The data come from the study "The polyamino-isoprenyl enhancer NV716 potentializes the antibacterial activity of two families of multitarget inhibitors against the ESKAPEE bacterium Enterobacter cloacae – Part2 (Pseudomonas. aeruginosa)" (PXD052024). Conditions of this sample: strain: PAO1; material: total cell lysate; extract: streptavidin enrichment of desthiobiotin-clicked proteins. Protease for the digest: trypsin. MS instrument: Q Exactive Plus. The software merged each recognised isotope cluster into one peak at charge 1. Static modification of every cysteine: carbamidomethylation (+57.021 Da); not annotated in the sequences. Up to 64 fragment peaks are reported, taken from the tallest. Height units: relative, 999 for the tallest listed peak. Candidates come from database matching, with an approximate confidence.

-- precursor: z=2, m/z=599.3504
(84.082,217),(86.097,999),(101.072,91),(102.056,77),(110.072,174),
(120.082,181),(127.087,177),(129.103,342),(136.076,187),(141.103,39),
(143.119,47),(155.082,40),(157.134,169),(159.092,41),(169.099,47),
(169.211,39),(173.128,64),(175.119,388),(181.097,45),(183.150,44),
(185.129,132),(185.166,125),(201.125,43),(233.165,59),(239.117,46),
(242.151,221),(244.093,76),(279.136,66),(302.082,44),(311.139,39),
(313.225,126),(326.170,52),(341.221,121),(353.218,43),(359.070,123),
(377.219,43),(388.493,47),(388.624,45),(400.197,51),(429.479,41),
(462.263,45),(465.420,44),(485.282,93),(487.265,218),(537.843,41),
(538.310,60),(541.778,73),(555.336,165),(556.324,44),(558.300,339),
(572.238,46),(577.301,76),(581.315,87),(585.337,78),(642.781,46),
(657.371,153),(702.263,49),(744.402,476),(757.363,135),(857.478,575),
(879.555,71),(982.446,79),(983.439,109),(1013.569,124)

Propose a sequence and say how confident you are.
ALGVLSVAGPSAR
Chance of being right: 0.99
Other contenders: n/a

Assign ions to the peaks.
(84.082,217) [unknown],(86.097,999) [imm L/I],(101.072,91) [unknown],(102.056,77) [unknown],(110.072,174) [unknown],
(120.082,181) [unknown],(127.087,177) [int(GP-CO)],(129.103,342) [unknown],(136.076,187) [unknown],(141.103,39) [unknown],
(143.119,47) [unknown],(155.082,40) [int(GP)],(157.134,169) [a(2)],(159.092,41) [unknown],(169.099,47) [unknown],
(169.211,39) [unknown],(173.128,64) [int(LS-CO)],(175.119,388) [y(1)],(181.097,45) [unknown],(183.150,44) [unknown],
(185.129,132) [b(2)],(185.166,125) [unknown],(201.125,43) [int(LS)],(233.165,59) [unknown],(239.117,46) [unknown],
(242.151,221) [b(3)],(244.093,76) [unknown],(279.136,66) [unknown],(302.082,44) [unknown],(311.139,39) [unknown],
(313.225,126) [a(4)],(326.170,52) [unknown],(341.221,121) [b(4)],(353.218,43) [unknown],(359.070,123) [unknown],
(377.219,43) [unknown],(388.493,47) [unknown],(388.624,45) [unknown],(400.197,51) [unknown],(429.479,41) [unknown],
(462.263,45) [unknown],(465.420,44) [unknown],(485.282,93) [unknown],(487.265,218) [y(5)],(537.843,41) [unknown],
(538.310,60) [unknown],(541.778,73) [unknown],(555.336,165) [unknown],(556.324,44) [unknown],(558.300,339) [y(6)],
(572.238,46) [unknown],(577.301,76) [unknown],(581.315,87) [unknown],(585.337,78) [unknown],(642.781,46) [unknown],
(657.371,153) [y(7)],(702.263,49) [unknown],(744.402,476) [y(8)],(757.363,135) [unknown],(857.478,575) [y(9)],
(879.555,71) [unknown],(982.446,79) [unknown],(983.439,109) [unknown],(1013.569,124) [y(11)]

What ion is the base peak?
Peak at m/z 86.097, assigned imm L/I: the immonium ion of leucine or isoleucine.

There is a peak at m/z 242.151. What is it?
What appears at m/z 242.151 is b(3), namely the first 3 residues (ALG), charge 1+.

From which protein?
Acetate operon repressor (iclR, A0A072ZGC4), residues 216 to 228; the same sequence is also encoded elsewhere (other genes: 6).